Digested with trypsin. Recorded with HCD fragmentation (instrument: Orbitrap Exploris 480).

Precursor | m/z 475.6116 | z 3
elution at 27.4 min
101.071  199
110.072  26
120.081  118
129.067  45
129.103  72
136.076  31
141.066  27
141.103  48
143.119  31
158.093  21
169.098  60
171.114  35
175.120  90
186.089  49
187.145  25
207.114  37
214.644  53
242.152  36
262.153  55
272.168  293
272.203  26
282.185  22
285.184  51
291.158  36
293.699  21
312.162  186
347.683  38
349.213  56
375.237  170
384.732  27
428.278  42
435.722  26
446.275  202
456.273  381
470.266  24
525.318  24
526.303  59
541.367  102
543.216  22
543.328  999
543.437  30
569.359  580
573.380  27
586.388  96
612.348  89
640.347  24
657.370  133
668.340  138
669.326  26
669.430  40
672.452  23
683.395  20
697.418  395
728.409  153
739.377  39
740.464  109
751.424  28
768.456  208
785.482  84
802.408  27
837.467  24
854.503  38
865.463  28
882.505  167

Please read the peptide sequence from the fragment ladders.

The precursor ion at m/z 475.6116 carries charge 3+, so its neutral mass is 1423.813 Da.

y series | from C-terminus | start H2O + H+ (19.018):
y1 175.120: +156.102 = R
y2 262.153: +87.033 = S
y3 375.237: +113.084 = L/I
y4 446.275: +71.038 = A
y5 543.328: +97.053 = P
y6 657.370: +114.042 = N
y7 728.409: +71.039 = A
Between the last y ion and the whole peptide (MH+): 696.41 = residues not identified by this step

b series, N-terminal residue first, counted from a proton (1.007):
b? 456.273: +455.266 = residues not identified by this step
b? 569.359: +113.086 = L/I
b? 697.418: +128.059 = Q
b? 768.456: +71.038 = A
b? 882.505: +114.049 = N

What the steps support is <gap 455.266>LQANPALSR; they leave the rest open. L is written for L/I.

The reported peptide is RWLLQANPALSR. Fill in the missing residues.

- RWL: calculated 455.264, observed 455.266
Peptide mass: 1423.805 Da (calculated).

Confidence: near certain, 99%
Fragment matches: 543.328 -> y5; 569.359 -> b4; 697.418 -> b5; 456.273 -> b3; 272.168 -> y5 2+; 768.456 -> b6; 446.275 -> y4; 101.071 -> immonium Q; 375.237 -> y3; 882.505 -> b7; 728.409 -> y7; 657.370 -> y6; 740.464 -> a6; 541.367 -> a4; 175.120 -> y1; 169.098 -> int(PA); 526.303 -> y5-NH3; 349.213 -> b5 2+; 262.153 -> y2; 285.184 -> b4 2+; 186.089 -> int(AN); 141.103 -> int(PA-CO); 428.278 -> a3; 854.503 -> a7; 242.152 -> int(LQ); 751.424 -> b6-NH3; 384.732 -> b6 2+; 525.318 -> y5-H2O; 640.347 -> y6-NH3; 282.185 -> int(PAL); 158.093 -> y1-NH3